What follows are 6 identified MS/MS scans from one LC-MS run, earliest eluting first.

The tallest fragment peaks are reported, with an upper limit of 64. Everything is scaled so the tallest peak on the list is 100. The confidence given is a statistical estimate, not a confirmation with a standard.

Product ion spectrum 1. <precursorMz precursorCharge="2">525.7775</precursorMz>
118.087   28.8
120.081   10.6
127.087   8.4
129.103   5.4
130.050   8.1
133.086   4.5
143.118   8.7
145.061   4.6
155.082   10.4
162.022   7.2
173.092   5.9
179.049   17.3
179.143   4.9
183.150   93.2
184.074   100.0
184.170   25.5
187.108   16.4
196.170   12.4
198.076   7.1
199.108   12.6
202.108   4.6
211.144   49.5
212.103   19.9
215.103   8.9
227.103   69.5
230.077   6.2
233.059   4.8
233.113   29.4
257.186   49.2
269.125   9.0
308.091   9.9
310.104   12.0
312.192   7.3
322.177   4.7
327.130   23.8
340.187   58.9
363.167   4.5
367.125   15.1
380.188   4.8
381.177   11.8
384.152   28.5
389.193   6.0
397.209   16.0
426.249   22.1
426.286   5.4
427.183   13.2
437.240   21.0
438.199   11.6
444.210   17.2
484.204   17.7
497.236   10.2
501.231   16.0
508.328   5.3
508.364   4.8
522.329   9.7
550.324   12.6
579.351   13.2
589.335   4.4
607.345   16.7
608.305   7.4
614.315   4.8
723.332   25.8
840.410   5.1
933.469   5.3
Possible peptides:
- PIPELGPNDV	secure
Matched intensity: 47%
Neutral mass: 1049.540 Da
Peak assignments:
118.087   28.8 <y1>
120.081   10.6 <none>
127.087   8.4 <none>
129.103   5.4 <none>
130.050   8.1 <none>
133.086   4.5 <none>
143.118   8.7 <none>
145.061   4.6 <none>
155.082   10.4 <none>
162.022   7.2 <none>
173.092   5.9 <none>
179.049   17.3 <none>
179.143   4.9 <none>
183.150   93.2 <a2>
184.074   100.0 <none>
184.170   25.5 <none>
187.108   16.4 <none>
196.170   12.4 <none>
198.076   7.1 <none>
199.108   12.6 <none>
202.108   4.6 <none>
211.144   49.5 <b2>
212.103   19.9 <none>
215.103   8.9 <y2-H2O>
227.103   69.5 <none>
230.077   6.2 <none>
233.059   4.8 <none>
233.113   29.4 <y2>
257.186   49.2 <none>
269.125   9.0 <internal GPN>
308.091   9.9 <none>
310.104   12.0 <none>
312.192   7.3 <none>
322.177   4.7 <internal IPE-H2O>
327.130   23.8 <internal PND>
340.187   58.9 <internal IPE>
363.167   4.5 <none>
367.125   15.1 <none>
380.188   4.8 <none>
381.177   11.8 <none>
384.152   28.5 <internal GPND>
389.193   6.0 <none>
397.209   16.0 <internal PELG>
426.249   22.1 <none>
426.286   5.4 <none>
427.183   13.2 <y4-NH3>
437.240   21.0 <b4>
438.199   11.6 <none>
444.210   17.2 <y4>
484.204   17.7 <y5-NH3>
497.236   10.2 <none>
501.231   16.0 <y5>
508.328   5.3 <none>
508.364   4.8 <none>
522.329   9.7 <a5>
550.324   12.6 <b5>
579.351   13.2 <a6>
589.335   4.4 <b6-H2O>
607.345   16.7 <b6>
608.305   7.4 <internal PELGPN>
614.315   4.8 <y6>
723.332   25.8 <none>
840.410   5.1 <y8>
933.469   5.3 <b9>

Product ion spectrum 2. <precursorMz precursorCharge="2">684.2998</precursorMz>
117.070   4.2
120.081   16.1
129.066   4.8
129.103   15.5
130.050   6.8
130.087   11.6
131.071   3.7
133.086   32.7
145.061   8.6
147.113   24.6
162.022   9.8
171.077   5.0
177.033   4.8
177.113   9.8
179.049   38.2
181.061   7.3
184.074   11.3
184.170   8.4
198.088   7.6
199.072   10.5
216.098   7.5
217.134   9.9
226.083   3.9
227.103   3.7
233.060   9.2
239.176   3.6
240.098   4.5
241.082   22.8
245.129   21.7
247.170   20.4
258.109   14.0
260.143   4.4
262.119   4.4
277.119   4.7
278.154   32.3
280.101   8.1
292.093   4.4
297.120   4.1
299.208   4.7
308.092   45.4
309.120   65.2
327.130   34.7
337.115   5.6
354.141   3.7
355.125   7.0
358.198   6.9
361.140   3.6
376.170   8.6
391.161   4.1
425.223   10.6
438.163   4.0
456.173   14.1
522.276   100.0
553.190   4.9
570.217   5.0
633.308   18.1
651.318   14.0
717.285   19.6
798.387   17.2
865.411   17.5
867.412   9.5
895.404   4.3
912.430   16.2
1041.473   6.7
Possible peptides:
- [Gln->pyro-Glu]-QSQENFEPFMK	secure
Matched intensity: 63%
Neutral mass: 1366.585 Da
Peak assignments:
117.070   4.2 <none>
120.081   16.1 <Imm-F>
129.066   4.8 <none>
129.103   15.5 <y1-H2O>
130.050   6.8 <none>
130.087   11.6 <y1-NH3>
131.071   3.7 <none>
133.086   32.7 <none>
145.061   8.6 <none>
147.113   24.6 <y1>
162.022   9.8 <none>
171.077   5.0 <a2>
177.033   4.8 <none>
177.113   9.8 <none>
179.049   38.2 <none>
181.061   7.3 <b2-H2O>
184.074   11.3 <none>
184.170   8.4 <none>
198.088   7.6 <internal SQ-H2O>
199.072   10.5 <b2>
216.098   7.5 <internal SQ>
217.134   9.9 <internal PF-CO>
226.083   3.9 <none>
227.103   3.7 <internal EP>
233.060   9.2 <none>
239.176   3.6 <none>
240.098   4.5 <internal QE-H2O>
241.082   22.8 <none>
245.129   21.7 <internal PF>
247.170   20.4 <none>
258.109   14.0 <internal QE>
260.143   4.4 <y2-H2O>
262.119   4.4 <internal NF>
277.119   4.7 <internal FE>
278.154   32.3 <y2>
280.101   8.1 <none>
292.093   4.4 <none>
297.120   4.1 <none>
299.208   4.7 <none>
308.092   45.4 <none>
309.120   65.2 <b3-H2O>
327.130   34.7 <b3>
337.115   5.6 <none>
354.141   3.7 <none>
355.125   7.0 <none>
358.198   6.9 <none>
361.140   3.6 <none>
376.170   8.6 <internal PFM>
391.161   4.1 <internal ENF>
425.223   10.6 <y3>
438.163   4.0 <b4-H2O>
456.173   14.1 <b4>
522.276   100.0 <y4>
553.190   4.9 <b5-NH3>
570.217   5.0 <b5>
633.308   18.1 <y5-H2O>
651.318   14.0 <y5>
717.285   19.6 <b6>
798.387   17.2 <y6>
865.411   17.5 <none>
867.412   9.5 <none>
895.404   4.3 <y7-NH3>
912.430   16.2 <y7>
1041.473   6.7 <y8>

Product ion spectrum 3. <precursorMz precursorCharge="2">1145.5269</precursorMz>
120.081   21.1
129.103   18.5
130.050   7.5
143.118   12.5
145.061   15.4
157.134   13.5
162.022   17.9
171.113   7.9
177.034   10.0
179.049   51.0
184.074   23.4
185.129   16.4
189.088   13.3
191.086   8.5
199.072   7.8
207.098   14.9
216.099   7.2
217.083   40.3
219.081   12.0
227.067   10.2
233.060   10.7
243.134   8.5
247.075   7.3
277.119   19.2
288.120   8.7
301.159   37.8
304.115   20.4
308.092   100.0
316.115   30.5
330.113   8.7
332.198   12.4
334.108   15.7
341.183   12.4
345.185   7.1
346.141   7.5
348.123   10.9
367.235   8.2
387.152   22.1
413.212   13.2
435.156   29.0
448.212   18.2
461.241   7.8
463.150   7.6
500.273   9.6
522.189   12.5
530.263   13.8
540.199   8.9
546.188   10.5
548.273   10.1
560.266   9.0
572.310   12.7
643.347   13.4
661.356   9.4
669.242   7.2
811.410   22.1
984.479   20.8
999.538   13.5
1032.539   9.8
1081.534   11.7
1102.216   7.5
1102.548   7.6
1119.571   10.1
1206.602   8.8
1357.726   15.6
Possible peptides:
- AIFESIQKDSSSTNLESMDTS	secure
Matched intensity: 33%
Neutral mass: 2289.039 Da
Peak assignments:
120.081   21.1 <Imm-F>
129.103   18.5 <none>
130.050   7.5 <none>
143.118   12.5 <none>
145.061   15.4 <none>
157.134   13.5 <a2>
162.022   17.9 <none>
171.113   7.9 <none>
177.034   10.0 <none>
179.049   51.0 <none>
184.074   23.4 <none>
185.129   16.4 <b2>
189.088   13.3 <y2-H2O>
191.086   8.5 <none>
199.072   7.8 <none>
207.098   14.9 <y2>
216.099   7.2 <none>
217.083   40.3 <none>
219.081   12.0 <none>
227.067   10.2 <none>
233.060   10.7 <none>
243.134   8.5 <none>
247.075   7.3 <none>
277.119   19.2 <none>
288.120   8.7 <none>
301.159   37.8 <none>
304.115   20.4 <y3-H2O>
308.092   100.0 <none>
316.115   30.5 <none>
330.113   8.7 <internal ESM-H2O>
332.198   12.4 <b3>
334.108   15.7 <internal SMD>
341.183   12.4 <none>
345.185   7.1 <none>
346.141   7.5 <none>
348.123   10.9 <internal ESM>
367.235   8.2 <none>
387.152   22.1 <none>
413.212   13.2 <none>
435.156   29.0 <y4-H2O>
448.212   18.2 <none>
461.241   7.8 <b4>
463.150   7.6 <internal ESMD>
500.273   9.6 <none>
522.189   12.5 <y5-H2O>
530.263   13.8 <b5-H2O>
540.199   8.9 <y5>
546.188   10.5 <none>
548.273   10.1 <b5>
560.266   9.0 <none>
572.310   12.7 <none>
643.347   13.4 <b6-H2O>
661.356   9.4 <b6>
669.242   7.2 <y6>
811.410   22.1 <b15 2+>
984.479   20.8 <none>
999.538   13.5 <none>
1032.539   9.8 <b9>
1081.534   11.7 <none>
1102.216   7.5 <none>
1102.548   7.6 <b10-NH3>
1119.571   10.1 <b10>
1206.602   8.8 <b11>
1357.726   15.6 <none>

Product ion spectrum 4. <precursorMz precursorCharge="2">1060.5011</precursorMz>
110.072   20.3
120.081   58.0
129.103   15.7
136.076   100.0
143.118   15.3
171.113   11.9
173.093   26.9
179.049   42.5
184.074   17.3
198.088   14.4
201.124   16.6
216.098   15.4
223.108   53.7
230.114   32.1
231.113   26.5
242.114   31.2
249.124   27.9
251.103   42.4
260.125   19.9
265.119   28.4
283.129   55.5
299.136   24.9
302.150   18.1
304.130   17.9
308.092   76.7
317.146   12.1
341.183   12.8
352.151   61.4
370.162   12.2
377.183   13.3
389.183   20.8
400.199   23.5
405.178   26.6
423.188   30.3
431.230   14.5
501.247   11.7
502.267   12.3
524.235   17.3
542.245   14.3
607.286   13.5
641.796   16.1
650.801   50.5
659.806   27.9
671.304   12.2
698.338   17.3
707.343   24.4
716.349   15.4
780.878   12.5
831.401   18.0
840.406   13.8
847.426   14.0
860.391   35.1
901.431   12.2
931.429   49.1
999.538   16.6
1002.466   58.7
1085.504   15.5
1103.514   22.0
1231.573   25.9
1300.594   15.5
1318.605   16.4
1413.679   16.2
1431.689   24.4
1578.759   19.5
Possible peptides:
- YVHTGSSGAAATQSLFTASYT	secure
Matched intensity: 76%
Neutral mass: 2118.988 Da
Peak assignments:
110.072   20.3 <Imm-H>
120.081   58.0 <Imm-F>
129.103   15.7 <none>
136.076   100.0 <Imm-Y>
143.118   15.3 <none>
171.113   11.9 <none>
173.093   26.9 <internal AT>
179.049   42.5 <none>
184.074   17.3 <none>
198.088   14.4 <internal QS-H2O>
201.124   16.6 <internal SL>
216.098   15.4 <internal QS>
223.108   53.7 <internal SY-CO>
230.114   32.1 <internal TQ>
231.113   26.5 <internal FT-H2O>
242.114   31.2 <internal TAS-H2O>
249.124   27.9 <internal FT>
251.103   42.4 <internal SY>
260.125   19.9 <internal TAS>
265.119   28.4 <y2-H2O>
283.129   55.5 <y2>
299.136   24.9 <internal TQS-H2O>
302.150   18.1 <none>
304.130   17.9 <none>
308.092   76.7 <none>
317.146   12.1 <internal TQS>
341.183   12.8 <none>
352.151   61.4 <y3-H2O>
370.162   12.2 <y3>
377.183   13.3 <none>
389.183   20.8 <none>
400.199   23.5 <b3>
405.178   26.6 <none>
423.188   30.3 <y4-H2O>
431.230   14.5 <none>
501.247   11.7 <b4>
502.267   12.3 <none>
524.235   17.3 <y5-H2O>
542.245   14.3 <y5>
607.286   13.5 <b13-H2O 2+>
641.796   16.1 <none>
650.801   50.5 <b14-H2O 2+>
659.806   27.9 <b14 2+>
671.304   12.2 <y6-H2O>
698.338   17.3 <none>
707.343   24.4 <b15-H2O 2+>
716.349   15.4 <b15 2+>
780.878   12.5 <b16-H2O 2+>
831.401   18.0 <b17-H2O 2+>
840.406   13.8 <b17 2+>
847.426   14.0 <none>
860.391   35.1 <b9>
901.431   12.2 <none>
931.429   49.1 <b10>
999.538   16.6 <none>
1002.466   58.7 <b11>
1085.504   15.5 <b12-H2O>
1103.514   22.0 <b12>
1231.573   25.9 <b13>
1300.594   15.5 <b14-H2O>
1318.605   16.4 <b14>
1413.679   16.2 <b15-H2O>
1431.689   24.4 <b15>
1578.759   19.5 <b16>

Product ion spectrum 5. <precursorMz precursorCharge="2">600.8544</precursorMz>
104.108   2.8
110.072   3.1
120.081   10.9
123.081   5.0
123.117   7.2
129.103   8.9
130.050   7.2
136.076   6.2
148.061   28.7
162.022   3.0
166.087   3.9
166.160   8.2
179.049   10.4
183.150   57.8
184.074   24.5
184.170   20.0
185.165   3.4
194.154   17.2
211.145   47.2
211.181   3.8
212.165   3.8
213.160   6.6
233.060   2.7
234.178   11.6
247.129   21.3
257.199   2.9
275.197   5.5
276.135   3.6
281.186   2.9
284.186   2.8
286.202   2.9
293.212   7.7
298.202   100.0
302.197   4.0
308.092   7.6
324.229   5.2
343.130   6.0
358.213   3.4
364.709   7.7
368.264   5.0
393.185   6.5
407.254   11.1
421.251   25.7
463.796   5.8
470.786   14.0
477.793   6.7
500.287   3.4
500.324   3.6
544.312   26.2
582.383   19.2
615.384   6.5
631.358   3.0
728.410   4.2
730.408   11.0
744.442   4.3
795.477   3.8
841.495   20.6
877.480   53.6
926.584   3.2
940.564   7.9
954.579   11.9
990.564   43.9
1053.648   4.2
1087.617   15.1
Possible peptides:
- LPLFDRVLVE	secure
Matched intensity: 53%
Neutral mass: 1199.694 Da
Peak assignments:
104.108   2.8 <none>
110.072   3.1 <none>
120.081   10.9 <Imm-F>
123.081   5.0 <none>
123.117   7.2 <none>
129.103   8.9 <none>
130.050   7.2 <y1-H2O>
136.076   6.2 <none>
148.061   28.7 <y1>
162.022   3.0 <none>
166.087   3.9 <none>
166.160   8.2 <none>
179.049   10.4 <none>
183.150   57.8 <a2>
184.074   24.5 <none>
184.170   20.0 <none>
185.165   3.4 <internal VL-CO>
194.154   17.2 <none>
211.145   47.2 <b2>
211.181   3.8 <none>
212.165   3.8 <none>
213.160   6.6 <internal VL>
233.060   2.7 <none>
234.178   11.6 <none>
247.129   21.3 <y2>
257.199   2.9 <none>
275.197   5.5 <none>
276.135   3.6 <none>
281.186   2.9 <none>
284.186   2.8 <none>
286.202   2.9 <none>
293.212   7.7 <none>
298.202   100.0 <none>
302.197   4.0 <none>
308.092   7.6 <none>
324.229   5.2 <b3>
343.130   6.0 <none>
358.213   3.4 <internal PLF>
364.709   7.7 <none>
368.264   5.0 <none>
393.185   6.5 <none>
407.254   11.1 <none>
421.251   25.7 <b7 2+>
463.796   5.8 <none>
470.786   14.0 <none>
477.793   6.7 <b8 2+>
500.287   3.4 <none>
500.324   3.6 <none>
544.312   26.2 <y9 2+>
582.383   19.2 <none>
615.384   6.5 <y5>
631.358   3.0 <none>
728.410   4.2 <internal PLFDRV>
730.408   11.0 <y6>
744.442   4.3 <none>
795.477   3.8 <none>
841.495   20.6 <b7>
877.480   53.6 <y7>
926.584   3.2 <a8>
940.564   7.9 <none>
954.579   11.9 <b8>
990.564   43.9 <y8>
1053.648   4.2 <b9>
1087.617   15.1 <y9>

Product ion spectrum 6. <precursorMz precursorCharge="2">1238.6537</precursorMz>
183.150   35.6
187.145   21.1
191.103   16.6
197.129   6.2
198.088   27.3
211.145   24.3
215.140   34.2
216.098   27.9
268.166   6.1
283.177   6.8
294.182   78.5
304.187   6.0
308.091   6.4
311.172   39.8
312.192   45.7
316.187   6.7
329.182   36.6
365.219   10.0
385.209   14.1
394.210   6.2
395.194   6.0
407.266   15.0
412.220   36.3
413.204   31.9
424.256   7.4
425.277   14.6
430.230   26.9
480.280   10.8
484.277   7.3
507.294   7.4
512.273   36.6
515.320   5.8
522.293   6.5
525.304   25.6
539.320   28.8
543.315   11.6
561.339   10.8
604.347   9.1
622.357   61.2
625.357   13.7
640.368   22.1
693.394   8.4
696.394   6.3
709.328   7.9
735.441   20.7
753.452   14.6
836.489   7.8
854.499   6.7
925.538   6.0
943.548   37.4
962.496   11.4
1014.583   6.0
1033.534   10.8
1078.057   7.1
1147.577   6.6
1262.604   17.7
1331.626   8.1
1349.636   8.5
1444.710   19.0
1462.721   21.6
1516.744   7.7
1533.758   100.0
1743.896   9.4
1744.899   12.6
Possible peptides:
- [Gln->pyro-Glu]-QSTLVIAEHANDSLAPITLNTITA	secure
Matched intensity: 60%
Neutral mass: 2475.293 Da
Peak assignments:
183.150   35.6 <none>
187.145   21.1 <none>
191.103   16.6 <y2>
197.129   6.2 <none>
198.088   27.3 <none>
211.145   24.3 <none>
215.140   34.2 <none>
216.098   27.9 <none>
268.166   6.1 <none>
283.177   6.8 <none>
294.182   78.5 <internal PIT-H2O>
304.187   6.0 <y3>
308.091   6.4 <none>
311.172   39.8 <internal TLN-H2O>
312.192   45.7 <internal PIT>
316.187   6.7 <internal TIT>
329.182   36.6 <internal TLN>
365.219   10.0 <none>
385.209   14.1 <a4>
394.210   6.2 <none>
395.194   6.0 <b4-H2O>
407.266   15.0 <none>
412.220   36.3 <none>
413.204   31.9 <b4>
424.256   7.4 <none>
425.277   14.6 <internal PITL>
430.230   26.9 <internal TLNT>
480.280   10.8 <none>
484.277   7.3 <a5>
507.294   7.4 <none>
512.273   36.6 <b5>
515.320   5.8 <none>
522.293   6.5 <none>
525.304   25.6 <none>
539.320   28.8 <internal PITLN>
543.315   11.6 <none>
561.339   10.8 <none>
604.347   9.1 <none>
622.357   61.2 <none>
625.357   13.7 <b6>
640.368   22.1 <internal PITLNT>
693.394   8.4 <none>
696.394   6.3 <b7>
709.328   7.9 <none>
735.441   20.7 <none>
753.452   14.6 <none>
836.489   7.8 <none>
854.499   6.7 <none>
925.538   6.0 <y9-H2O>
943.548   37.4 <y9>
962.496   11.4 <b9>
1014.583   6.0 <y10>
1033.534   10.8 <b10>
1078.057   7.1 <b21-H2O 2+>
1147.577   6.6 <b11>
1262.604   17.7 <b12>
1331.626   8.1 <b13-H2O>
1349.636   8.5 <b13>
1444.710   19.0 <b14-H2O>
1462.721   21.6 <b14>
1516.744   7.7 <b15-NH3>
1533.758   100.0 <b15>
1743.896   9.4 <b17>
1744.899   12.6 <b17 isotope>

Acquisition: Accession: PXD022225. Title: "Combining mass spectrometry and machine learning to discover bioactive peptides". Biological source: Mus musculus. Enzyme: none (no digestion step). Spectra were acquired by HCD fragmentation.